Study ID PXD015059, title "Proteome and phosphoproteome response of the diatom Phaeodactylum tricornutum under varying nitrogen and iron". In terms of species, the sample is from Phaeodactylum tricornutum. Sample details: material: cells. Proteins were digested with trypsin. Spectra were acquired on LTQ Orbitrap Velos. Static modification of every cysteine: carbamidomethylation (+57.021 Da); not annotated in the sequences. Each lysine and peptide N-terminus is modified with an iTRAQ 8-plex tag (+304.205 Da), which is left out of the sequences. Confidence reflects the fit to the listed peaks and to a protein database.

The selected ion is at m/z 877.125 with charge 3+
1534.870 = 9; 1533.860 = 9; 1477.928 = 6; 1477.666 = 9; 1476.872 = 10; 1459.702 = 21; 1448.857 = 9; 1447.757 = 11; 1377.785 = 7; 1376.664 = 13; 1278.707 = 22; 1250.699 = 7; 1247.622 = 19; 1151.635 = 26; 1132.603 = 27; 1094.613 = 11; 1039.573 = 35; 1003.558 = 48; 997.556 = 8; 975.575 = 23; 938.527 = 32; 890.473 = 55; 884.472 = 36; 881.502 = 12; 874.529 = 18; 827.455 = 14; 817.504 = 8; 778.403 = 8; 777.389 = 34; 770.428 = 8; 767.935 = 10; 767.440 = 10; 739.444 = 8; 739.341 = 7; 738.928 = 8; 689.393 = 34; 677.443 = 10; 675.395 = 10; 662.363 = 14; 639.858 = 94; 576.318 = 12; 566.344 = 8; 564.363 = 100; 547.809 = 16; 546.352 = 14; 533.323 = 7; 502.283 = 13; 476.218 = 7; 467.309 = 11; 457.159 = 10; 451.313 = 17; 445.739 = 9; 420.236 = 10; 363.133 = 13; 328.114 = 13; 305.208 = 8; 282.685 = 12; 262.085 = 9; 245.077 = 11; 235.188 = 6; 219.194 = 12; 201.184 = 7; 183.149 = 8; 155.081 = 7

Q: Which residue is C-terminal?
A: K, lysine.

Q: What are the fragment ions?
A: internal ED = 245.077, internal GGM(ox) = 262.085, y2^2 = 282.685, internal TGGM(ox) = 363.133, b1 = 420.236, y1 = 451.313, b2 = 533.323, y2-H2O = 546.352, y2 = 564.363, b3 = 662.363, y3 = 677.443, b4 = 777.389, y5-CH4SO = 817.504, y6-CH4SO = 874.529, y5 = 881.502, b5 = 890.473, y6 = 938.527, y7-CH4SO = 975.575, b6 = 1003.558, y7 = 1039.573, b7 = 1132.603, b8 = 1247.622, b9 = 1376.664, b10-H2O = 1459.702

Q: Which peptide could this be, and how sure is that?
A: DIEDLIEDETITGGM(ox)IP(ox)K (fairly high, 90%)

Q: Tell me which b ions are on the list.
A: b1, b2, b3, b4, b5, b6, b7, b8 and b9.

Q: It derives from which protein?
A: acetylglutamate kinase (PTTT1_LOCUS5746, A0A8J9S0A4), residues 264 to 281.